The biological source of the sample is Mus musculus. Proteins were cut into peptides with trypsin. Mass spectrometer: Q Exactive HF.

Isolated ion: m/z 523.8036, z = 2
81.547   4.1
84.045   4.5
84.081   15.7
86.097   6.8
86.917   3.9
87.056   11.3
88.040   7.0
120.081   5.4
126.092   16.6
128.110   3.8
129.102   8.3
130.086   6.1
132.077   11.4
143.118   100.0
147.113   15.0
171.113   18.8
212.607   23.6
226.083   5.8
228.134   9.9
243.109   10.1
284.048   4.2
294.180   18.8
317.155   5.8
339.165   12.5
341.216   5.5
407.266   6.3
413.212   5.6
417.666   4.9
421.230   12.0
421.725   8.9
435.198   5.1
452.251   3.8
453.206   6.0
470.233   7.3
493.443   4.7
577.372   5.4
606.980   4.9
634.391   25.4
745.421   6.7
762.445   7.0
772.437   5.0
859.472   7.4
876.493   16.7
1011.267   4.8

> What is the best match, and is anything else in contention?
AVNQGK(+42.01)IFK
Confidence: 0.99

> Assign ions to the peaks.
a2 at 143.118 | y5 at 634.391 | b2 at 171.113 | y2 at 294.180 | y7 at 876.493 | Imm-K(ac)-NH3 at 126.092 | Imm-K-NH3 at 84.081 | y1 at 147.113 | Imm-N at 87.056 | NQ internal at 243.109 | GK(+42.01) internal at 228.134 | y1-H2O at 129.102 | y7-NH3 at 859.472 | b5 at 470.233 | y6 at 762.445 | Imm-L/I at 86.097 | y6-NH3 at 745.421 | y3 at 407.266 | y1-NH3 at 130.086 | b5-NH3 at 453.206 | b4 at 413.212 | GK(+42.01)I internal at 341.216 | Imm-F at 120.081 | y4 at 577.372 | Imm-Q-NH3 at 84.045

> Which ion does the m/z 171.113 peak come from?
The peak at m/z 171.113 belongs to b2, i.e. the first 2 residues (AV), charge 1+.

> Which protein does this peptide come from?
Elongation factor 1-gamma (Eef1g, Q9D8N0), residues 429 to 437.

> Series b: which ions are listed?
b2, b4 and b5.

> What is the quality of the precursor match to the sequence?
Error +0.6 ppm vs. calculated m/z 523.8033.